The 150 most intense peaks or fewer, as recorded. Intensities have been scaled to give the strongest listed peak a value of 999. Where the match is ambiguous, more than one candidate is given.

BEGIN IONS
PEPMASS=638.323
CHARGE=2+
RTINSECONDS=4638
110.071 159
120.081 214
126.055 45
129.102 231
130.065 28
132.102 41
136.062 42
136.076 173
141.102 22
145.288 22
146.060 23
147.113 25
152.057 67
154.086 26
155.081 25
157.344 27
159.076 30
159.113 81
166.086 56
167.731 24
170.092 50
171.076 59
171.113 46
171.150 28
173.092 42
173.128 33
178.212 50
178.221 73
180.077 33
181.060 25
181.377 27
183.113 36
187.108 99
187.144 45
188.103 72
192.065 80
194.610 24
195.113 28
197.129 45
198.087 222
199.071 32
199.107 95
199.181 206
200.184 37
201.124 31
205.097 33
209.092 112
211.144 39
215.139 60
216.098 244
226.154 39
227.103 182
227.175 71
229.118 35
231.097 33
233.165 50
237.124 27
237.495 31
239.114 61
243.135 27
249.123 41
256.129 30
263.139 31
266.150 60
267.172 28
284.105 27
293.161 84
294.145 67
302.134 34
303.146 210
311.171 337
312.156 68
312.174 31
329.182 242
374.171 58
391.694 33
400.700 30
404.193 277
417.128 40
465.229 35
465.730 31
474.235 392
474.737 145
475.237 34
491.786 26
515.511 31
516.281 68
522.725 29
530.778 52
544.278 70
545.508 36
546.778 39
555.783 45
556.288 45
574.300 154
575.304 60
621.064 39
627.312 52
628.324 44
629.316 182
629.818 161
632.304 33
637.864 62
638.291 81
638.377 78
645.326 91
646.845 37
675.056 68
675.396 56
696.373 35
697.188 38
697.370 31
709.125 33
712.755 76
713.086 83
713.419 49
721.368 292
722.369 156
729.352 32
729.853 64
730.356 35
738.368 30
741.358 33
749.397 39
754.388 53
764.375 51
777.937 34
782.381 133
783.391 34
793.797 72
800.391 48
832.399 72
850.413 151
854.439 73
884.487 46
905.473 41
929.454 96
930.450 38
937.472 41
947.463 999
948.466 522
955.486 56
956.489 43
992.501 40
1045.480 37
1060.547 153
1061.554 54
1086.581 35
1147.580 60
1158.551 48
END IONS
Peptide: QSLPEFGITHF (99%)
Formula: C60H86N14O17
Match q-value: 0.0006
Organism: Homo sapiens
Observed mass: 1274.631 Da
Order not shown by the fragments: G7-I8
Fragment ions: 947.463: y8; 948.466: y8 iso1; 474.235: y8^2; 311.171: b3-H2O; 721.368: y6; 404.193: y3; 216.098: b2; 329.182: b3; 198.087: b2-H2O; 120.081: imm. F; 303.146: y2; 227.103: int. PE; 629.316: precursor-H2O^2; 629.818: precursor-H2O^2 iso1; 110.071: imm. H; 722.369: y6 iso1; 574.300: y5; 1060.547: y9; 850.413: y7; 474.737: y8^2 iso1; 209.092: int. PE-H2O; 929.454: y8-H2O; 199.107: int. PE-CO; 645.326: int. PEFGIT; 854.439: b8-H2O; 188.103: a2; 832.399: y7-H2O; 544.278: int. PEFGI; 312.156: b3-NH3; 239.114: int. TH; 215.139: int. IT; 575.304: y5 iso1; 1147.580: y10; 374.171: int. PEF; 955.486: b9-H2O; 166.086: y1; 1061.554: y9 iso1; 530.778: y9^2; 171.113: int. GI; 556.288: y5-H2O; 187.144: int. IT-CO; 197.129: int. IT-H2O; 555.783: b10^2; 956.489: b9-H2O iso1; 211.144: int. LP; 546.778: b10-H2O^2; 930.450: y8-H2O iso1; 183.113: int. SL-H2O; 465.229: y8-H2O^2; 475.237: y8^2 iso2; 173.128: int. SL-CO; 205.097: int. FG; 741.358: b7-H2O; 199.071: b2-NH3; 465.730: y8-H2O^2 iso1; 312.174: b3-H2O iso1; 201.124: int. SL

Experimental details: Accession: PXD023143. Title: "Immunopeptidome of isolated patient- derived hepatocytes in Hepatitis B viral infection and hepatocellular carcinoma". Taxonomy: Homo sapiens. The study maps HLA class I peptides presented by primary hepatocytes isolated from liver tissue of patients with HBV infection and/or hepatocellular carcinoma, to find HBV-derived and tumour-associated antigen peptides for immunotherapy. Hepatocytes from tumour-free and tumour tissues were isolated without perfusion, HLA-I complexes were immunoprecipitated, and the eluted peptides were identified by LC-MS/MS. The sample: extract: HLA-I bound peptides (immunoprecipitation). Enzyme field: none; sample not digested. Mass spectrometer Orbitrap Fusion Lumos, fragmentation HCD.